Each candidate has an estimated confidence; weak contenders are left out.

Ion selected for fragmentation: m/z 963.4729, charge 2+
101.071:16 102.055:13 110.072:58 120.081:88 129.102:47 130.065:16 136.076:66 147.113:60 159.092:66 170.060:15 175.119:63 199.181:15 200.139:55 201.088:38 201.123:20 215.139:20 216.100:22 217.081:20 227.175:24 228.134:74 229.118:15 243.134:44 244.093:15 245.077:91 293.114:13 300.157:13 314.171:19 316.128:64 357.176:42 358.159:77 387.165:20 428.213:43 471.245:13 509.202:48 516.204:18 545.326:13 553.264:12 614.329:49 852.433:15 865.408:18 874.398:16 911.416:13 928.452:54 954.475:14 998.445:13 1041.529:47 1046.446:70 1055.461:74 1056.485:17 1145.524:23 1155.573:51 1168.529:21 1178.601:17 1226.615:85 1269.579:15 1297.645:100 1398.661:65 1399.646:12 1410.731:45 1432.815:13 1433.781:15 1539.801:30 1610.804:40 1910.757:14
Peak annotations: 1297.645 [y11], 1226.615 [y10], 136.076 [imm. Y], 159.092 [imm. W], 316.128 [b2], 175.119 [y1], 928.452 [y7], 1155.573 [y9], 614.329 [y4], 1041.529 [y8], 1410.731 [y12], 428.213 [int. IQAD], 1610.804 [y14], 1539.801 [y13], 387.165 [b3], 314.171 [int. AEI], 516.204 [b4], 101.071 [imm. Q], 954.475 [p-18(2+)], 911.416 [y7-17], 102.055 [imm. E]
Leading candidate: WEAEIAANIQADYLYR
Confidence: 0.99
Could also be: nothing close
Calculated monoisotopic mass: 1924.9319 Da; Share of listed intensity explained: 40%; Bond coverage: 10 of 15; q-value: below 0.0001; Species: Homo sapiens

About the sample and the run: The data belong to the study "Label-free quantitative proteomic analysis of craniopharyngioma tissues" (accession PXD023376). The origin of the sample is Homo sapiens. Sample details: material: tumor tissue; clinical group: adamantinomatous craniopharyngioma. The digestion used trypsin. Acquired on Q Exactive Plus with HCD.